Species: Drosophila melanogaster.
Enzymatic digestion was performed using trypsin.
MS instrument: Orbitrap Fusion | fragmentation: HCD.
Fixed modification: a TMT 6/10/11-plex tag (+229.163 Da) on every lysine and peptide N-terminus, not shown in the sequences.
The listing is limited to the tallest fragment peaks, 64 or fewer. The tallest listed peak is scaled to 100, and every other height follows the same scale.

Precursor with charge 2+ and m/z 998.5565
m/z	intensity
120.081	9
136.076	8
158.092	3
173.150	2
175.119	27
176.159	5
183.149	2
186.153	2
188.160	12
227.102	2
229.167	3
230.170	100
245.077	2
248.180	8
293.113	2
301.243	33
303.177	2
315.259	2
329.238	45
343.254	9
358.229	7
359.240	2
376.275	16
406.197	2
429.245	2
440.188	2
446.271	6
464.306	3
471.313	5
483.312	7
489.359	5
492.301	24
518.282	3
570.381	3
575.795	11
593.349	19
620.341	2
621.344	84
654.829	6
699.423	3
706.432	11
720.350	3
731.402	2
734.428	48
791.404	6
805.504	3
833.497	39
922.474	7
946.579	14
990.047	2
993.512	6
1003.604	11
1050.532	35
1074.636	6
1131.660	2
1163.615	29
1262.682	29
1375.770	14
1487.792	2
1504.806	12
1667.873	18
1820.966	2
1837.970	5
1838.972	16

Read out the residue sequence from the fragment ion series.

Charge 2+ and m/z 998.5565 put the neutral mass of the precursor at 1995.098 Da.

y ions in order from the C-terminus, measured from water plus a proton (19.018):
y1 175.119: +156.101 = R
y3 359.240: +184.121 = possibly A + L/I
y4 446.271: +87.031 = S
y ion 922.474: +476.203 = a stretch that the mass alone does not identify
y ion 993.512: +71.038 = A
y ion 1050.532: +57.020 = G
y ion 1163.615: +113.083 = L/I
y ion 1262.682: +99.067 = V
y ion 1375.770: +113.088 = L/I
y ion 1504.806: +129.036 = E
y ion 1667.873: +163.067 = Y
From the final y ion to the full peptide (MH+): 328.23 = V with the terminal +229.16

b ladder as read from the N-terminus, with a proton (1.007) as the base:
b1 329.238: +328.231 = V with the terminal +229.16
b2 492.301: +163.063 = Y
b3 621.344: +129.043 = E
b4 734.428: +113.084 = L/I
b5 833.497: +99.069 = V
b6 946.579: +113.082 = L/I
b7 1003.604: +57.025 = G
b8 1074.636: +71.032 = A
b9 1131.660: +57.024 = G

Across the two ladders, b 1131.660 to the complement of y 446.271: 419.18 = a stretch that the mass alone does not identify

Combined: VYELVLGAG{419.18}S{184.121}R. These steps give only the mass of each gap. Mass does not tell L from I, so L stands for either.

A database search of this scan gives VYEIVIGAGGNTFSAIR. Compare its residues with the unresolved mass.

419.18 = GNTF (calculated 419.180)
184.121 = AI (calculated 184.121)
Calculated mass 1995.099 Da; observed 1995.098 Da.

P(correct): 0.99
Peak labels:
175.119 → y1
359.240 → y3
446.271 → y4
922.474 → y9
993.512 → y10
1050.532 → y11
1163.615 → y12
1262.682 → y13
1375.770 → y14
1504.806 → y15
1667.873 → y16
329.238 → b1
492.301 → b2
621.344 → b3
734.428 → b4
833.497 → b5
946.579 → b6
1003.604 → b7
1074.636 → b8
1131.660 → b9
158.092 → y1-NH3
429.245 → y4-NH3
791.404 → y7-NH3
1487.792 → y15-NH3
301.243 → a1
464.306 → a2
706.432 → a4
805.504 → a5
990.047 → p-NH3++
293.113 → int. YE
406.197 → int. YEI
120.081 → imm. F
136.076 → imm. Y
230.170 → intact tag